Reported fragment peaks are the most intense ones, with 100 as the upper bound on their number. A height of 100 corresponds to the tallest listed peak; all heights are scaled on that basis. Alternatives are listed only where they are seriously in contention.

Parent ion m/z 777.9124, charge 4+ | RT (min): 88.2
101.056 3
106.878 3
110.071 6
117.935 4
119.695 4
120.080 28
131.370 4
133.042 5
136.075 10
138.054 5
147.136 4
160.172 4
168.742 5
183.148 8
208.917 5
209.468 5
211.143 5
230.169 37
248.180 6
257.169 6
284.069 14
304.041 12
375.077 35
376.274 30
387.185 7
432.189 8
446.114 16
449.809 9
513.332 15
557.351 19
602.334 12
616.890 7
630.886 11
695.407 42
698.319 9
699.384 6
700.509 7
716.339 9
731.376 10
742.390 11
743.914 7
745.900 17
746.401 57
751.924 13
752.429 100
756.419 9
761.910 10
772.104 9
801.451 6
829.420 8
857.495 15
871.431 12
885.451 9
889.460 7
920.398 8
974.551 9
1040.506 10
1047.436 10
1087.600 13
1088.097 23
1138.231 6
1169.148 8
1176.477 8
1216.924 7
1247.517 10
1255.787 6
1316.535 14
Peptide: [TMT6plex]-LK[TMT6plex]PTTNFENPIYAEM[Oxidation]ENEHK[TMT6plex]
Confidence: near certain
Chemical formula: C130[13C]12H221N30[15N]3O42S
Theoretical neutral mass: 3107.6206 Da
Share of listed intensity explained: 45%
Bond coverage: 12 of 19
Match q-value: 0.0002
Protein match: EGF-like domain-containing protein (LRP2, A0ABI8A380)
Residues: 4585-4604
Neutral mass: 3107.620 Da
Fragment assignments: 110.071 = immonium H, 120.080 = immonium F, 136.075 = immonium Y, 230.169 = whole tag, 257.169 = y2++, 376.274 = y1, 449.809 = b4++, 513.332 = y2, 557.351 = b6++, 630.886 = b7++, 695.407 = b8++, 698.319 = y9++, 700.509 = b2, 743.914 = b9-NH3++, 752.429 = b9++, 756.419 = y4, 761.910 = prec-CH4SO++++, 857.495 = b11++, 885.451 = y5, 974.551 = b13++

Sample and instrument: In terms of species, the sample is from Felis catus. Peptides were produced with trypsin as the protease. MS/MS acquired on Orbitrap Fusion Lumos.